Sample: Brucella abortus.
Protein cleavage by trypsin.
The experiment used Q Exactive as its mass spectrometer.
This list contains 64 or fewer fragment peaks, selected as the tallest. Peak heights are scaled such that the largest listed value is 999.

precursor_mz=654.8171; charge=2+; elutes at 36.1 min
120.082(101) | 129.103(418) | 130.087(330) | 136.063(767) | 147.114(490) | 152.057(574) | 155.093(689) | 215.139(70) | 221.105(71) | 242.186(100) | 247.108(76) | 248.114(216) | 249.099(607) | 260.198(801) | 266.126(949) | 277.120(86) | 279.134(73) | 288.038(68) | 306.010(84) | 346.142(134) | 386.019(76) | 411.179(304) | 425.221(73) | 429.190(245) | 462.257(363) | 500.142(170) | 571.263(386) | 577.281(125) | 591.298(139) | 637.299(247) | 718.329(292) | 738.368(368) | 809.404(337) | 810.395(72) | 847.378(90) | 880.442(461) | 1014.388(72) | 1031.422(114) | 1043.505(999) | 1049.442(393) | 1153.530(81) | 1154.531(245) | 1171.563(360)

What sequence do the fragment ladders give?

The precursor, m/z 654.8171 with charge state 2+, has neutral mass 1307.620 Da.

With water plus a proton (19.018) as the starting point, the y ladder from the C-terminus reads:
y1 147.114: +128.096 = K
y2 260.198: +113.084 = L/I
y4 462.257: +202.059 = a mass that would fit A + M, or D + S
y5 591.298: +129.041 = E
y6 738.368: +147.070 = F
y7 809.404: +71.036 = A
y8 880.442: +71.038 = A
y9 1043.505: +163.063 = Y
y10 1171.563: +128.058 = Q
MH+ exceeds the last y ion by 137.06, corresponding to H

Stepping through the b ions from the N-terminus, beginning from a proton (1.007):
b2 266.126: +265.119 = a mass that would fit H + Q
b3 429.190: +163.064 = Y
b5 571.263: +142.073 = maybe A + A
b6 718.329: +147.066 = F
b7 847.378: +129.049 = E
b9 1049.442: +202.064 = a mass that would fit A + M, or D + S
Mass difference, last b ion to MH+ minus H2O: 241.17 = a mass that would fit K + L/I

These singly charged ions give only part of the sequence: HQYAAFE{202.064}LK. Mass does not tell L from I, so L stands for either.

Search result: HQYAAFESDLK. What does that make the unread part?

202.064 Da is SD, whose residues add up to 202.059.
Whole peptide: calculated 1307.615 Da, measured 1307.620.

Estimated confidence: secure, 99%
Interpreted peaks: 120.082: imm(F) | 129.103: y_1-18 | 130.087: y_1-17 | 147.114: y_1 | 242.186: y_2-18 | 248.114: b_2-18 | 249.099: b_2-17 | 260.198: y_2 | 266.126: b_2 | 277.120: FE internal | 411.179: b_3-18 | 429.190: b_3 | 462.257: y_4 | 571.263: b_5 | 577.281: y_10-18^2+ | 591.298: y_5 | 718.329: b_6 | 738.368: y_6 | 809.404: y_7 | 847.378: b_7 | 880.442: y_8 | 1031.422: b_9-18 | 1043.505: y_9 | 1049.442: b_9 | 1154.531: y_10-17 | 1171.563: y_10